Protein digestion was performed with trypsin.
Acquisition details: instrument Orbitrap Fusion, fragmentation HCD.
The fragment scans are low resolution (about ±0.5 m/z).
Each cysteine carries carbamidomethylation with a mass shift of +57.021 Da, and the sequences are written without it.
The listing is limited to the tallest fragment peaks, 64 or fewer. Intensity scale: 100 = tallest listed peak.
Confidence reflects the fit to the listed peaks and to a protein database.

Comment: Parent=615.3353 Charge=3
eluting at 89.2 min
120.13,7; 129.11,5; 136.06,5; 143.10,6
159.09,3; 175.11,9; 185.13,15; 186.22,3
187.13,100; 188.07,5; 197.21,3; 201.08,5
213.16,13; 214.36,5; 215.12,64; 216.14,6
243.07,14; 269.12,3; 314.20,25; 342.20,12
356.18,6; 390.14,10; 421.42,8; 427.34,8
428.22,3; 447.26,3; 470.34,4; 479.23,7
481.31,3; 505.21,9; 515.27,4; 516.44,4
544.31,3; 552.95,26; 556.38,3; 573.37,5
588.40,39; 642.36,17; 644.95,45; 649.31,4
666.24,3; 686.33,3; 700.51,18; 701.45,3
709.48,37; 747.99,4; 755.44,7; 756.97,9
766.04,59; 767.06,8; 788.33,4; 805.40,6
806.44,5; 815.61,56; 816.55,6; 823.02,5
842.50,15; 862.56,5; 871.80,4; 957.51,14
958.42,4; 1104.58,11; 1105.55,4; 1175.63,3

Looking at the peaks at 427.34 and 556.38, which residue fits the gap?
Observed difference: 129.04. Matching residue: glutamate (E). Residue mass: 129.04.

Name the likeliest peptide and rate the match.
TLVLEIAFDSIHDSKR 99%

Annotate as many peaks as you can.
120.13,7 [imm. F]; 129.11,5 [?]; 136.06,5 [?]; 143.10,6 [?]
159.09,3 [?]; 175.11,9 [y1+]; 185.13,15 [?]; 186.22,3 [?]
187.13,100 [a2+]; 188.07,5 [?]; 197.21,3 [b2-H2O+]; 201.08,5 [?]
213.16,13 [?]; 214.36,5 [?]; 215.12,64 [b2+]; 216.14,6 [?]
243.07,14 [?]; 269.12,3 [?]; 314.20,25 [b3+]; 342.20,12 [?]
356.18,6 [?]; 390.14,10 [y3+]; 421.42,8 [?]; 427.34,8 [b4+]
428.22,3 [?]; 447.26,3 [?]; 470.34,4 [?]; 479.23,7 [y8++]
481.31,3 [?]; 505.21,9 [y4+]; 515.27,4 [?]; 516.44,4 [?]
544.31,3 [?]; 552.95,26 [y9++]; 556.38,3 [b5+]; 573.37,5 [?]
588.40,39 [y10++]; 642.36,17 [y5+]; 644.95,45 [y11++]; 649.31,4 [?]
666.24,3 [?]; 686.33,3 [?]; 700.51,18 [y12-H2O++]; 701.45,3 [?]
709.48,37 [y12++]; 747.99,4 [?]; 755.44,7 [y6+]; 756.97,9 [y13-H2O++]
766.04,59 [y13++]; 767.06,8 [?]; 788.33,4 [?]; 805.40,6 [?]
806.44,5 [?]; 815.61,56 [y14++]; 816.55,6 [?]; 823.02,5 [?]
842.50,15 [y7+]; 862.56,5 [?]; 871.80,4 [?]; 957.51,14 [y8+]
958.42,4 [y8+ iso1]; 1104.58,11 [y9+]; 1105.55,4 [y9+ iso1]; 1175.63,3 [y10+]